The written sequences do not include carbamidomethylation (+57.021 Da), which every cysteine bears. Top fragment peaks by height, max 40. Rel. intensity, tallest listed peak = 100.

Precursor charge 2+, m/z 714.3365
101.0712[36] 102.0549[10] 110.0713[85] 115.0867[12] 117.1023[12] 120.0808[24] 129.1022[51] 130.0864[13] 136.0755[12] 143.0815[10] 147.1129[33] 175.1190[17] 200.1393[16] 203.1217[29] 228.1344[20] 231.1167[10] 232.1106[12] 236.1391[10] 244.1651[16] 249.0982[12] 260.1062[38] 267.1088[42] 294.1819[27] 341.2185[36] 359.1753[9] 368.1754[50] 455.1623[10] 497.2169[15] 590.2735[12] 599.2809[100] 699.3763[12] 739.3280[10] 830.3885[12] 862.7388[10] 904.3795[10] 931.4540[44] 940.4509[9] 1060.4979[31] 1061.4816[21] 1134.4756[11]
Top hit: MVHETSYSAQFK - very strong
Modified residues: none
Chemical formula: C63H94N16O20S
Precursor mass error: +2.3 ppm
Share of listed intensity explained: 67%
Organism: Mus musculus
Observed mass: 1426.658 Da
Residues whose order the peaks leave open: M1-V2, T5-Q10
Assignments: y(1) = 147.1129, y(2) = 294.1819, y(8) = 931.4540, y(9) = 1060.4979, y(10)++ = 599.2809, b(2) = 231.1167, b(3) = 368.1754, b(4) = 497.2169, y(1)-H2O = 129.1022, y(1)-NH3 = 130.0864, y(10)-H2O++ = 590.2735, a(2) = 203.1217, internal-HE-H2O = 249.0982, internal-HE = 267.1088, imm(Q) = 101.0712, imm(E) = 102.0549, imm(H) = 110.0713, imm(F) = 120.0808, imm(Y) = 136.0755

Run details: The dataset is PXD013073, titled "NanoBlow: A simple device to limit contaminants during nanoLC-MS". Sample origin: Mus musculus. Recorded for this sample: material: brain tryptic digest; dose: 100 ng peptide injected. For digestion, trypsin was used. The fragmentation method was HCD, and the measurements were made on Q Exactive.